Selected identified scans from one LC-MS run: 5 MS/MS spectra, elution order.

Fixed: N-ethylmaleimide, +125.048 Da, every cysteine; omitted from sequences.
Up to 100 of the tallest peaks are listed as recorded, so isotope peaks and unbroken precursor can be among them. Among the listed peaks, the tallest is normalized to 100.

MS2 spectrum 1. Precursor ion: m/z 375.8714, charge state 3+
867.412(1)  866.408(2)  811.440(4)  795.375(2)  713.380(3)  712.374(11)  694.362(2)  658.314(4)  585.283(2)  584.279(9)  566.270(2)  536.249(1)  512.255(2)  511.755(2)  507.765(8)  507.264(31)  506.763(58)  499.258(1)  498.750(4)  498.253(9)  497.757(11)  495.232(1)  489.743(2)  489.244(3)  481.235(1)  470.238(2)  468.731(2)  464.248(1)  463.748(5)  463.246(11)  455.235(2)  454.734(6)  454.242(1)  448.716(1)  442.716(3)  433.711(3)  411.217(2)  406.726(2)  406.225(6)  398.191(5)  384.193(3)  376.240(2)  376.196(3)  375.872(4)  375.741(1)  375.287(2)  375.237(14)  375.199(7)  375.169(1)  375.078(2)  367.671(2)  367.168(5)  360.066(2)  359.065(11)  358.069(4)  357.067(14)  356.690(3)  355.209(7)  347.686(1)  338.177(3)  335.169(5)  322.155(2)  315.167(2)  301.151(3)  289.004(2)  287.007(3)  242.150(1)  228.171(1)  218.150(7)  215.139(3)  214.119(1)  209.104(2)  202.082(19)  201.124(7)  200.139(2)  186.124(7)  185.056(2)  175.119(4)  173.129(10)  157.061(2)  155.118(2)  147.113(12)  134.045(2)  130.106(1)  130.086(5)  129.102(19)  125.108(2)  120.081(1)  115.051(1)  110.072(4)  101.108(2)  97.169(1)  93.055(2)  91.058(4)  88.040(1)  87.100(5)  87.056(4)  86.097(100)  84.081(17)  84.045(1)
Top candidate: LSNVKNDHAK (0.99)
Chemical formula: C47H80N16O16 | Share of listed intensity explained: 72% | Backbone bonds with an ion: 9 of 9
Labelled peaks: 84.081 is K-NH3 immonium | 86.097 is L/I immonium | 87.056 is N immonium | 87.100 is L/I immonium isotope | 88.040 is D immonium | 101.108 is K immonium | 110.072 is H immonium | 129.102 is y1-H2O | 130.086 is y1-NH3 | 130.106 is y1-H2O isotope | 147.113 is y1 | 173.129 is a2 | 186.124 is internal-NV-CO | 200.139 is y2-H2O | 201.124 is b2 | 202.082 is internal-SN | 209.104 is internal-HA | 214.119 is internal-NV | 218.150 is y2 | 228.171 is internal-VK | 301.151 is internal-SNV | 315.167 is b3 | 338.177 is y9+++ | 347.686 is y6-H2O++ | 355.209 is y3 | 356.690 is y6++ | 375.872 is p+++ | 406.225 is y7++ | 406.726 is y7++ isotope | 454.242 is y8-H2O++ | 454.734 is b8++ | 455.235 is b8++ isotope | 463.246 is y8++ | 463.748 is y8++ isotope | 464.248 is y8++ 2nd isotope | 470.238 is y4 | 495.232 is internal-KNDH | 497.757 is y9-H2O++ | 506.763 is y9++ | 507.264 is y9++ isotope | 507.765 is y9++ 2nd isotope | 566.270 is y5-H2O | 584.279 is y5 | 585.283 is y5 isotope | 694.362 is y6-H2O | 712.374 is y6 | 713.380 is y6 isotope | 811.440 is y7

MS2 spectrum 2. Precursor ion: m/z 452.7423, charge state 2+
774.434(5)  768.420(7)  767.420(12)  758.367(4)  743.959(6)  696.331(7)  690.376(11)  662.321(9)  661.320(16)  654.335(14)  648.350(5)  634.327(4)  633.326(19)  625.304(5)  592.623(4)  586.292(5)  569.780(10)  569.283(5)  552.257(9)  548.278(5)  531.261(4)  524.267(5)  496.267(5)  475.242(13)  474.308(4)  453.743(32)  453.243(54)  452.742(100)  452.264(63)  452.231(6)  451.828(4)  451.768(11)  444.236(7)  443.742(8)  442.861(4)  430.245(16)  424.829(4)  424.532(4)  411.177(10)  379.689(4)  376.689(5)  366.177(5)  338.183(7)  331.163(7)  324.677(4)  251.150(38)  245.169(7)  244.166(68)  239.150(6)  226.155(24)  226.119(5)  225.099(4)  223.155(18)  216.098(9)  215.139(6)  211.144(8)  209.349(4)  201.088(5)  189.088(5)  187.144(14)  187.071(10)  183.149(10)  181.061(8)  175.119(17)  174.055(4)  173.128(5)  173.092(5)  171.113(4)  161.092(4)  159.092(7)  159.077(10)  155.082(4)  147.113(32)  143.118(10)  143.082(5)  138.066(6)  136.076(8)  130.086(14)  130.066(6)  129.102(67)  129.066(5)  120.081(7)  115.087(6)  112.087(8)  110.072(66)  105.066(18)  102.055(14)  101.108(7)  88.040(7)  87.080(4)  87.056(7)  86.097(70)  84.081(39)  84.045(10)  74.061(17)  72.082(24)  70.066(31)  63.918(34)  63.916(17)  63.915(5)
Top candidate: HLSHWPK (0.99)
Chemical formula: C43H61N13O9 | Share of listed intensity explained: 59% | Backbone bonds with an ion: 6 of 6
Labelled peaks: 70.066 is P immonium | 84.081 is K-NH3 immonium | 86.097 is L/I immonium | 101.108 is K immonium | 110.072 is H immonium | 129.102 is y1-H2O | 130.086 is y1-NH3 | 147.113 is y1 | 159.092 is W immonium | 223.155 is a2 | 226.155 is y2-H2O | 244.166 is y2 | 245.169 is y2 isotope | 251.150 is b2 | 331.163 is b5++ | 338.183 is b3 | 379.689 is b6++ | 411.177 is internal-SHW | 430.245 is y3 | 443.742 is p-H2O++ | 452.742 is p++ | 453.243 is p++ isotope | 453.743 is p++ 2nd isotope | 475.242 is b4 | 633.326 is a5 | 634.327 is a5 isotope | 654.335 is y5 | 661.320 is b5 | 662.321 is b5 isotope | 758.367 is b6 | 767.420 is y6 | 768.420 is y6 isotope

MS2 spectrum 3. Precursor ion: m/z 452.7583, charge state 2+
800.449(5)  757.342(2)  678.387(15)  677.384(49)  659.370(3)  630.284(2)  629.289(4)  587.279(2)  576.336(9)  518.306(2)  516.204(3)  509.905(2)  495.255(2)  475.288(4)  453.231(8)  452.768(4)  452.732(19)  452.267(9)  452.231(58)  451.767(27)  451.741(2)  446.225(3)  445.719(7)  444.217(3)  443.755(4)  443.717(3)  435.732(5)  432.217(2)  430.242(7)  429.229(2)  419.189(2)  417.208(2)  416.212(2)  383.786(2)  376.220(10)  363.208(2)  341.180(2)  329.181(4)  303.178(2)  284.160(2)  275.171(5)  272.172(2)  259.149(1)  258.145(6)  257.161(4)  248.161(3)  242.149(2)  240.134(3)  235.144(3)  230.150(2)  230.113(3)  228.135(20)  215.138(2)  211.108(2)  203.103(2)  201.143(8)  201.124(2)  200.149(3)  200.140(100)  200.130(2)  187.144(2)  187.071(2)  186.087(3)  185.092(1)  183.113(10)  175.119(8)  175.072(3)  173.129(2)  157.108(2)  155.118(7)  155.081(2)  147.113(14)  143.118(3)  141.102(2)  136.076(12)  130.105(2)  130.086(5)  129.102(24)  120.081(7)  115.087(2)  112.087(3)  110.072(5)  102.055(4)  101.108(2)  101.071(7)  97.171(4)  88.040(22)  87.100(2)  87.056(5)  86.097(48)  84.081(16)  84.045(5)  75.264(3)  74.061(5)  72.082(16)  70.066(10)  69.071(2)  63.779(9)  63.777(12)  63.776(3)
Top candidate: NITTVTQK (0.99)
Chemical formula: C38H69N11O14 | Share of listed intensity explained: 55% | Backbone bonds with an ion: 6 of 7 | Source protein: Neuropathy target esterase sws (sws, Q9U969)
Labelled peaks: 72.082 is V immonium | 74.061 is T immonium | 84.045 is Q-NH3 immonium | 84.081 is K-NH3 immonium | 86.097 is L/I immonium | 87.056 is a1 | 87.100 is L/I immonium isotope | 101.071 is Q immonium | 101.108 is K immonium | 129.102 is y1-H2O | 130.086 is y1-NH3 | 130.105 is y1-H2O isotope | 147.113 is y1 | 173.129 is internal-TV-CO | 183.113 is internal-TV-H2O | 185.092 is internal-TT-H2O | 187.144 is internal-IT-CO | 200.140 is a2 | 201.124 is internal-TV | 201.143 is a2 isotope | 203.103 is internal-TT | 211.108 is b2-NH3 | 215.138 is internal-IT | 228.135 is b2 | 230.113 is internal-TQ | 257.161 is y2-H2O | 258.145 is y2-NH3 | 259.149 is y2-NH3 isotope | 275.171 is y2 | 329.181 is b3 | 376.220 is y3 | 443.755 is p-H2O++ | 475.288 is y4 | 576.336 is y5 | 659.370 is y6-H2O | 677.384 is y6 | 678.387 is y6 isotope

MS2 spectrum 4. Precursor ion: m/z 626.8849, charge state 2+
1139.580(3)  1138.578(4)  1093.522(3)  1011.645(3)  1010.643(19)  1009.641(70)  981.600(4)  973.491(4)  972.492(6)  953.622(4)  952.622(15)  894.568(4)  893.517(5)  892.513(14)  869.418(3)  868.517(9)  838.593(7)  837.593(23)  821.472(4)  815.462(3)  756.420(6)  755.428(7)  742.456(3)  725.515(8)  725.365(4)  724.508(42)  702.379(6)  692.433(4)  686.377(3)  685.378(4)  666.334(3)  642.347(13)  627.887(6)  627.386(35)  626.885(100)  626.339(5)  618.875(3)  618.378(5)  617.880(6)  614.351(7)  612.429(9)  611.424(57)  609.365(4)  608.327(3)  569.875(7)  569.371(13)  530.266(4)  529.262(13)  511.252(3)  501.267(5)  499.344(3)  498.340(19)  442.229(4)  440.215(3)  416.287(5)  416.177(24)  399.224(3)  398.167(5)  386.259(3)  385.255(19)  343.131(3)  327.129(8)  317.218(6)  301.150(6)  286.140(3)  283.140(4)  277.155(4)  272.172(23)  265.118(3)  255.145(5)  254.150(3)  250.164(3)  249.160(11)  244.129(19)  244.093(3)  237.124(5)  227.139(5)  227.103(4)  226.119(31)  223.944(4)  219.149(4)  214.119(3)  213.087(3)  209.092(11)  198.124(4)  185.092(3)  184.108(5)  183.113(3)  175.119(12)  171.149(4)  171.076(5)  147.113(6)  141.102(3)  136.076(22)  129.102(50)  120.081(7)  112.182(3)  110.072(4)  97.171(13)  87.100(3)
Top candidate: DKGDLILIIPR (0.99)
Chemical formula: C57H101N15O16 | Share of listed intensity explained: 68% | Backbone bonds with an ion: 10 of 10
Labelled peaks: 175.119 is y1 | 226.119 is b2-H2O | 227.103 is b2-NH3 | 244.129 is b2 | 255.145 is y2-NH3 | 272.172 is y2 | 283.140 is b3-H2O | 286.140 is internal-GDL | 301.150 is b3 | 385.255 is y3 | 386.259 is y3 isotope | 398.167 is b4-H2O | 399.224 is internal-GDLI | 416.177 is b4 | 498.340 is y4 | 499.344 is y4 isotope | 501.267 is a5 | 511.252 is b5-H2O | 529.262 is b5 | 530.266 is b5 isotope | 569.371 is y10++ | 569.875 is y10++ isotope | 611.424 is y5 | 612.429 is y5 isotope | 614.351 is a6 | 617.880 is p-H2O++ | 618.378 is p-H2O++ isotope | 618.875 is p-H2O++ 2nd isotope | 626.885 is p++ | 627.386 is p++ isotope | 627.887 is p++ 2nd isotope | 642.347 is b6 | 724.508 is y6 | 725.515 is y6 isotope | 755.428 is b7 | 837.593 is y7 | 838.593 is y7 isotope | 868.517 is b8 | 952.622 is y8 | 953.622 is y8 isotope | 981.600 is b9 | 1009.641 is y9 | 1010.643 is y9 isotope | 1011.645 is y9 2nd isotope

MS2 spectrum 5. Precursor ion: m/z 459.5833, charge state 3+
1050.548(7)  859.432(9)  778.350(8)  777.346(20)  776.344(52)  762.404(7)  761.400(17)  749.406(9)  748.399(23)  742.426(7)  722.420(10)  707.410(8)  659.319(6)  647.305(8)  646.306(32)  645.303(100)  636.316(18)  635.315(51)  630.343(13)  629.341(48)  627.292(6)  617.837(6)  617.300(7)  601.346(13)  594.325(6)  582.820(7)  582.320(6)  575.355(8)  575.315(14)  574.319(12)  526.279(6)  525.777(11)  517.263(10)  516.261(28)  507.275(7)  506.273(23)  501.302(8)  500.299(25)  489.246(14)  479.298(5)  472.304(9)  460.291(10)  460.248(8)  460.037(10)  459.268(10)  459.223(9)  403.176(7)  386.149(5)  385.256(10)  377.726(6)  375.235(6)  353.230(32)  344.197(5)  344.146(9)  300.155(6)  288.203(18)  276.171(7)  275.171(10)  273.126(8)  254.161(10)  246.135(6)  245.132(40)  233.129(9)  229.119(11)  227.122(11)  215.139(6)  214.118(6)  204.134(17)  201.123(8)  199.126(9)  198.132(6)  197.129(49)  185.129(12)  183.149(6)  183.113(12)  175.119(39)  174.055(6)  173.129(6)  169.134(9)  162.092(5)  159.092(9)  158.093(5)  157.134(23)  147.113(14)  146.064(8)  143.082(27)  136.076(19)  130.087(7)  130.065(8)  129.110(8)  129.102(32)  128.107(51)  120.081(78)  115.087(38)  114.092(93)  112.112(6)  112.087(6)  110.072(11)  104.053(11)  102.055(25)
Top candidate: AAALDDLLDFKKG (0.90)
Chemical formula: C62H101N15O20 | Share of listed intensity explained: 14% | Backbone bonds with an ion: 7 of 12 | Source protein: 2-(3-amino-3-carboxypropyl)histidine synthase subunit 1 (Dph1, Q9VTM2)
Labelled peaks: 115.087 is a2 | 120.081 is F immonium | 143.082 is b2 | 204.134 is y2 | 214.118 is b3 | 479.298 is y4 | 525.777 is y9++ | 526.279 is y9++ isotope | 582.320 is y10++ | 582.820 is y10++ isotope | 594.325 is y5 | 617.837 is y11++ | 707.410 is y6 | 1050.548 is y9

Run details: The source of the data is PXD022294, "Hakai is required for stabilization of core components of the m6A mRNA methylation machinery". The biological material was derived from Drosophila melanogaster. The sample: strain: S2R+; material: cells; genotype: control knockdown (lacZ dsRNA). Digestion of the proteins employed trypsin. Acquired on Q Exactive Plus with HCD.